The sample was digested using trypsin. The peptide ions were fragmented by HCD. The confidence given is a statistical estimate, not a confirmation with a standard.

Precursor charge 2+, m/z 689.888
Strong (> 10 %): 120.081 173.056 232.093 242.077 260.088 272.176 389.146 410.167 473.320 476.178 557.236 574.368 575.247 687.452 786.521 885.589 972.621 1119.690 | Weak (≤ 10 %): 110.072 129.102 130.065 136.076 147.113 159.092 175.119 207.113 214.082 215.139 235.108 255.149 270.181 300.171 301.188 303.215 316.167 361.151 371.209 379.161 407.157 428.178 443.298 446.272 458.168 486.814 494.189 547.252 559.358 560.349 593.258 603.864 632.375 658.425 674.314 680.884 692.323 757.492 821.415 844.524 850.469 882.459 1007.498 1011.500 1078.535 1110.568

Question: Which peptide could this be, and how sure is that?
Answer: DGSFSVVITGLRK (0.99)

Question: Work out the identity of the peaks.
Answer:
mz,ion
147.113,y1
303.215,y2
473.320,y4
574.368,y5
687.452,y6
786.521,y7
885.589,y8
443.298,y8++
972.621,y9
486.814,y9++
1119.690,y10
560.349,y10++
603.864,y11++
632.375,y12++
173.056,b2
260.088,b3
407.157,b4
494.189,b5
593.258,b6
692.323,b7
129.102,y1-H2O
242.077,b3-H2O
389.146,b4-H2O
476.178,b5-H2O
575.247,b6-H2O
674.314,b7-H2O
232.093,a3
379.161,a4
680.884,prec-H2O++
207.113,internal-SF-CO
215.139,internal-IT
235.108,internal-SF
120.081,imm(F)

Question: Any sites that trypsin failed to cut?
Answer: 1 in total, after R12.

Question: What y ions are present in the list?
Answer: y1, y2, y4, y5, y6, y7, y8, y9, y10, y11 and y12.